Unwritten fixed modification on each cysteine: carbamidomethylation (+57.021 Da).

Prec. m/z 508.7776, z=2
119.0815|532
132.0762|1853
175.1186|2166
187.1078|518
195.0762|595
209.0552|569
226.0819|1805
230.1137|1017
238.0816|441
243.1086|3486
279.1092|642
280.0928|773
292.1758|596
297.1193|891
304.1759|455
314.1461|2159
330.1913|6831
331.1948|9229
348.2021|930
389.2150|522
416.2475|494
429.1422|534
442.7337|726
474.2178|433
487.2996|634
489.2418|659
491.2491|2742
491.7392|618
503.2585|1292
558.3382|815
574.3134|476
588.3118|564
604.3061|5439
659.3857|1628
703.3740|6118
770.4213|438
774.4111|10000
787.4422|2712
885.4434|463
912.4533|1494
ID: TQQTAIQAR
Assignment confidence: confident, 99%
Close rivals: none close
Modifications: none
Precursor mass error: -0.4 ppm
Explained intensity: 22%
Bond coverage: 5 of 8
Order not fixed by the main ion series: T1-Q2, I6-A8
Fragment annotation: y6++ (330.1913), y7 (787.4422), y1 (175.1186), y6 (659.3857), b2 (230.1137), y5 (558.3382), y4 (487.2996), y7-NH3 (770.4213)
Probably mixed in: NQAVTNVDR, charge 2, m/z 508.76; its peaks: b2 (243.1086), b3 (314.1461), y3 (389.2150), y4 (503.2585), y5 (604.3061), y6 (703.3740), y7 (774.4111)

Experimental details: The sample was sourced from Mycobacterium tuberculosis H37Rv. Cleavage enzyme: trypsin. Spectrometer: Orbitrap Eclipse.